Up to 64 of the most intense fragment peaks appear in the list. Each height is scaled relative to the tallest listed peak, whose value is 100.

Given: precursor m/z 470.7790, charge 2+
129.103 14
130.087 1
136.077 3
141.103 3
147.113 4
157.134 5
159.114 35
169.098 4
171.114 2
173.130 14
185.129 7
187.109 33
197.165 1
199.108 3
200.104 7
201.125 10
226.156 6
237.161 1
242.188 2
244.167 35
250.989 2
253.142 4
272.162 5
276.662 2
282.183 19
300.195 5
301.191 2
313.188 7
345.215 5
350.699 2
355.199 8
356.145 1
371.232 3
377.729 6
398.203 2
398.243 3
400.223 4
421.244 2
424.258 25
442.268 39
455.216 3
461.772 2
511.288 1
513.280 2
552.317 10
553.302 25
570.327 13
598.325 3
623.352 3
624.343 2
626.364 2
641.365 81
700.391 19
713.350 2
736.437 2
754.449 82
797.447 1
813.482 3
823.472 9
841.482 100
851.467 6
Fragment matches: {"147.113": "y1 +K", "244.167": "y2 +P", "345.215": "y3 +T", "442.268": "y4 +P", "570.327": "y5 +Q", "641.365": "y6 +A", "754.449": "y7 +L", "377.729": "y7++", "841.482": "y8 +S", "421.244": "y8++", "187.109": "b2 +VS", "300.195": "b3 +L", "371.232": "b4 +A", "129.103": "y1-H2O", "130.087": "y1-NH3", "226.156": "y2-H2O", "424.258": "y4-H2O", "552.317": "y5-H2O", "553.302": "y5-NH3", "276.662": "y5-H2O++", "623.352": "y6-H2O", "624.343": "y6-NH3", "736.437": "y7-H2O", "823.472": "y8-H2O", "169.098": "b2-H2O", "282.183": "b3-H2O", "159.114": "a2", "461.772": "precursor-H2O++", "157.134": "int(LA-CO)", "171.114": "int(PT-CO)", "173.130": "int(SL-CO)", "185.129": "int(LA)", "199.108": "int(PT)", "200.104": "int(AQ)", "201.125": "int(SL)", "272.162": "int(SLA)", "313.188": "int(LAQ)", "398.203": "int(AQPT)", "400.223": "int(SLAQ)"}
Best candidate: VSLAQPTPK (almost certain)
Modifications: none; Bonds covered: 8 of 8; Protein: Nuclear receptor subfamily 2 group E member 1 (NR2E1, Q9Y466); Position in protein: 157-165; Species: Homo sapiens; Observed mass: 939.543 Da; Order not shown by the fragments: none

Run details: Derived from Homo sapiens. Which fragmentation method? HCD.